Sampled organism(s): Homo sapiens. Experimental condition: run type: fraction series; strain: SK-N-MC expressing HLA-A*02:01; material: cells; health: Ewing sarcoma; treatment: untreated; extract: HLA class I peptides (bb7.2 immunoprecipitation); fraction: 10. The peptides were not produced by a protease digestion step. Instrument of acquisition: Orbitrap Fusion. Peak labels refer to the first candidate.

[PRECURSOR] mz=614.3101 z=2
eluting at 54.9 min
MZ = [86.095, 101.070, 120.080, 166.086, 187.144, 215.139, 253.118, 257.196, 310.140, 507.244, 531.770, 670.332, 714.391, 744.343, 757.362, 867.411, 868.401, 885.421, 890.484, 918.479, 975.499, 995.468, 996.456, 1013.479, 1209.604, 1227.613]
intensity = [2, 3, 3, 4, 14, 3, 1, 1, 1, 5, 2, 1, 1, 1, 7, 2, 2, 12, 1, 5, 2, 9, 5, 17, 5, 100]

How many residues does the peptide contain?
11 residues long.

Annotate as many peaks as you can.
[(166.086, "y1 +F"), (253.118, "y2 +S"), (310.140, "y3 +G"), (670.332, "y6 +RGF"), (757.362, "y7 +S"), (885.421, "y8 +Q"), (1013.479, "y9 +Q"), (507.244, "y9^2"), (215.139, "b2 +TL"), (714.391, "b6"), (918.479, "b8 +GF"), (975.499, "b9 +G"), (531.770, "b10^2 +S"), (867.411, "y8-H2O"), (868.401, "y8-NH3"), (995.468, "y9-H2O"), (996.456, "y9-NH3"), (187.144, "a2"), (890.484, "a8"), (1227.613, "prec"), (86.095, "Imm-L/I"), (101.070, "Imm-Q"), (120.080, "Imm-F")]

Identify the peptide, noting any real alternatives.
TLQQSRGFGSF
Certainty: 99%
Runners-up: -

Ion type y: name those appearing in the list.
y1, y2, y3, y6, y7, y8 and y9.